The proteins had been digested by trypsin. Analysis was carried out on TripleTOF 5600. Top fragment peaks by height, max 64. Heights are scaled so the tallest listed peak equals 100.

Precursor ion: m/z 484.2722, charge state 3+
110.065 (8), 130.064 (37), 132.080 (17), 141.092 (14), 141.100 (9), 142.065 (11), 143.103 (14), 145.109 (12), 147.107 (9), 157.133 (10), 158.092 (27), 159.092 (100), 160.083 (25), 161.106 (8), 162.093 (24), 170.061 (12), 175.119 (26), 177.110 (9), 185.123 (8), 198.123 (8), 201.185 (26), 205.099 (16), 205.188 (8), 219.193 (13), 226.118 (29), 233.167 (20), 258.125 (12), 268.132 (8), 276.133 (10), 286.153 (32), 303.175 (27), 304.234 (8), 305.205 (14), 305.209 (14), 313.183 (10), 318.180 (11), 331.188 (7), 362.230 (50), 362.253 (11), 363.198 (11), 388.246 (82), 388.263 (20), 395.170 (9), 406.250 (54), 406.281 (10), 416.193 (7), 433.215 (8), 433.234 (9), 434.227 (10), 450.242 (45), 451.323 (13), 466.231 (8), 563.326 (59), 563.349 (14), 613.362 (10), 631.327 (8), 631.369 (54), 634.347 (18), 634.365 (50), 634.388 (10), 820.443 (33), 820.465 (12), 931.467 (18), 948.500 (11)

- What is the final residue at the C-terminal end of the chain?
  Residue: arginine (R).

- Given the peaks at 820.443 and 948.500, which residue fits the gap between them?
  Observed difference: 128.057. Matching residue: glutamine (Q). Residue mass: 128.059.

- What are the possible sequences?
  {"[iTRAQ8plex]-TPQWALFGAR": "very strong"}

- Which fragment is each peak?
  {"Imm-W": 159.092, "y5": 563.326, "b3": 631.369, "y6": 634.365, "y4": 450.242, "y7": 820.443, "y3-NH3": 286.153, "y1-NH3": 158.092, "y3": 303.175, "y1": 175.119, "y8-NH3": 931.467, "tag ion": 305.209, "int. LFG": 318.180, "y8": 948.500, "int. FGA": 276.133, "b3-H2O": 613.362, "y4-NH3": 433.215}

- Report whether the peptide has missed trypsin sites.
  Zero missed sites.